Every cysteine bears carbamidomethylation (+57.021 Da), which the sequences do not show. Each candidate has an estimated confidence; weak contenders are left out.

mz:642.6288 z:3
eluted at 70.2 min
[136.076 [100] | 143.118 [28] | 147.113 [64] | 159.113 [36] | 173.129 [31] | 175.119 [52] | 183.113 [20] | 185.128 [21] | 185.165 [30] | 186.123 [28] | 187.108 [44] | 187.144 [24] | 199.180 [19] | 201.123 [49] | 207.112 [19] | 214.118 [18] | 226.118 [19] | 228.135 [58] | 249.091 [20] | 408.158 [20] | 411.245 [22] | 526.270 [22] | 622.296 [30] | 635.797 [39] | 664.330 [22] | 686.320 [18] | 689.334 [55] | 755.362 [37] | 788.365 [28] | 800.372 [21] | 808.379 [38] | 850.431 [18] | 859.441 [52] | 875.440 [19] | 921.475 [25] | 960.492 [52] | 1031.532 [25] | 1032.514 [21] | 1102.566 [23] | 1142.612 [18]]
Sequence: VSDDPYM[Oxidation]AATGIYDVHR (99%)
PTMs: oxidation on M7
Theoretical neutral mass: 1924.8625 Da
Precursor mass error: +1.1 ppm
Intensity explained: 42%
Backbone bonds with an ion: 10 of 16
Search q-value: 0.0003
Measured neutral mass: 1924.865 Da
Fragment assignments: 136.076 imm(Y), 689.334 y5, 175.119 y1, 960.492 y8, 859.441 y7, 187.108 b2, 755.362 y13^2+, 159.113 a2, 1031.532 y9, 1102.566 y10, 411.245 y3, 526.270 y4, 408.158 PYM[Oxidation] internal

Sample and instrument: Proteolytic enzyme: trypsin.